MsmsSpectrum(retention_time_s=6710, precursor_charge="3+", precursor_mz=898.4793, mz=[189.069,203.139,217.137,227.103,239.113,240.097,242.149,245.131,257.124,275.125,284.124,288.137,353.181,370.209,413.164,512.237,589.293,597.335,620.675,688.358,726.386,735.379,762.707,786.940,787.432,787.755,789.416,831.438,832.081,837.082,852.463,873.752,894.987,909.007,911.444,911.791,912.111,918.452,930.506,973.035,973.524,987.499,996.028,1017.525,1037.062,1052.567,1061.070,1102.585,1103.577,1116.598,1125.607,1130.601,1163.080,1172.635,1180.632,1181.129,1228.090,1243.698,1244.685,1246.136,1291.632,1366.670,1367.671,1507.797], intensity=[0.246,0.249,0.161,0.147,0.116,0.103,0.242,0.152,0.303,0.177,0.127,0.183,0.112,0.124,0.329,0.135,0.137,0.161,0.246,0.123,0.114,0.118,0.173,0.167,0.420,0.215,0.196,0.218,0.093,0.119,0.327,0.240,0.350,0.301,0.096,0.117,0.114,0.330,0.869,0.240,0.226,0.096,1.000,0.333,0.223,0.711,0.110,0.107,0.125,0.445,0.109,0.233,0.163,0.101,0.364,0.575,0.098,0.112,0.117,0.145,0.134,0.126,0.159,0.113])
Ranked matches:
1) MGVPVLEKPVRPEDLQAMLQQMLA (prob. 90%)
PTMs: none | Theoretical neutral mass: 2692.4114 Da | Matched intensity: 38% | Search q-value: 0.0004 | Protein: histidine kinase (Pden_2352, A1B4J8) | Order not fixed by the main ion series: M1-G2, P4-E7, K8-Q16, L23-A24
Fragment ions: 996.028: b18^2 | 930.506: b17^2 | 1052.567: b19^2 | 1181.129: b21^2 isotope | 1116.598: b20^2 | 1180.632: b21^2 | 894.987: b16^2 | 203.139: y2 | 189.069: b2 | 288.137: b3 | 1246.136: b22^2 | 370.209: int LQQ | 726.386: b7

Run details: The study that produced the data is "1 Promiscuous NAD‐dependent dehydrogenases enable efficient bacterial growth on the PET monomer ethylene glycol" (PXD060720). The sample comes from Paracoccus denitrificans SD1. The sample: material: cells. Proteins were cut into peptides with trypsin. Fragmentation was carried out by HCD, with Orbitrap Exploris 480 as the instrument.